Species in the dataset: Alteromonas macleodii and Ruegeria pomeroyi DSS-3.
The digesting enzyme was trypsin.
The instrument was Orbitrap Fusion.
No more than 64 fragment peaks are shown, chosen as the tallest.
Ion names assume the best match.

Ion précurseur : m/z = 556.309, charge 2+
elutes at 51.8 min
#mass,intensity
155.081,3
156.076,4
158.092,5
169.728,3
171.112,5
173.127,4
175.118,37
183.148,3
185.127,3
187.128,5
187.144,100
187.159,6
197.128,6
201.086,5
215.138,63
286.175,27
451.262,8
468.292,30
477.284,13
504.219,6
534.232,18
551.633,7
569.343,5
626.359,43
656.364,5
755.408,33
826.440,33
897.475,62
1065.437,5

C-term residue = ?
Arginine, R.

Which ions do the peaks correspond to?
175.118 y1 +R; 468.292 y4 +PPV; 569.343 y5 +T; 626.359 y6 +G; 755.408 y7 +E; 826.440 y8 +A; 897.475 y9 +A; 215.138 b2 +TL; 286.175 b3 +A; 158.092 y1-NH3; 451.262 y4-NH3; 197.128 b2-H2O; 187.144 a2; 185.127 internal-LA; 201.086 internal-AE

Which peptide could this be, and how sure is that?
  TLAAEGTPPVR (prob. 99%)

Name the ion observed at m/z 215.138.
That peak, m/z 215.138, is b2: the first 2 residues (TL), charge 1+.

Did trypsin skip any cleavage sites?
Zero missed sites.